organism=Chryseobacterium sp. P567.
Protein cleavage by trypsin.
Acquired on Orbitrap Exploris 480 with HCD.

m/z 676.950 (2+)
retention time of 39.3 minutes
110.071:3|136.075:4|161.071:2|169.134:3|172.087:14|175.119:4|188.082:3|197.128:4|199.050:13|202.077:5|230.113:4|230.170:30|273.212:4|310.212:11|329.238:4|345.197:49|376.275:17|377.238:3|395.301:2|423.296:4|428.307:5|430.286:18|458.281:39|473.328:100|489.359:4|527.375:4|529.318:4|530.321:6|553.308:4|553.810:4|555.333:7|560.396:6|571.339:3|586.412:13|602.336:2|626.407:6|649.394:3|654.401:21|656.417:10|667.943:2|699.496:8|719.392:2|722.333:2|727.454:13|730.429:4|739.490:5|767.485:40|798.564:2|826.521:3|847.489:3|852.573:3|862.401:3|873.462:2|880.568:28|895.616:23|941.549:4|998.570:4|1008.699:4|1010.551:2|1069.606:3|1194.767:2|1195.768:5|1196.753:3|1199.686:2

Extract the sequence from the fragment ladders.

The precursor m/z of 676.950 at charge 2+ translates to a neutral mass of 1351.885 Da.

y series, read from the C-terminus, starting from water plus a proton (19.018):
y1 376.275: +357.257 = K(+229.16)
y2 473.328: +97.053 = P
y3 586.412: +113.084 = L/I
y4 699.496: +113.084 = L/I
y5 798.564: +99.068 = V
y6 895.616: +97.052 = P
y7 1008.699: +113.083 = L/I
Gap from the last y ion to MH+: 344.19 = D with the terminal +229.16

Reading the b ions from the N-terminus, with a proton (1.007) as the start:
b1 345.197: +344.190 = D with the terminal +229.16
b2 458.281: +113.084 = L/I
b3 555.333: +97.052 = P
b4 654.401: +99.068 = V
b5 767.485: +113.084 = L/I
b6 880.568: +113.083 = L/I
Beyond the last b ion, up to the whole peptide (MH+, less water): 454.31 = a gap that may be K(+229.16) + P (this step gives no order)

Answer: the peptide is [TMT6plex]-DLPVLIPK[TMT6plex], with calculated mass 1351.884 Da. Caveat: nothing in these steps tells L from I.

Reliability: 0.99
Interpreted peaks:
473.328,y2+
345.197,b1+
767.485,b5+
458.281,b2+
230.170,tag ion
880.568,b6+
895.616,y6+
654.401,b4+
430.286,a2+
376.275,y1+
586.412,y3+
310.212,internal-LPV
699.496,y4+
555.333,b3+
626.407,a4+
739.490,a5+
197.128,internal-PV
423.296,internal-LPVL
1008.699,y7+
852.573,a6+
169.134,internal-PV-CO
667.943,prec-H2O++
798.564,y5+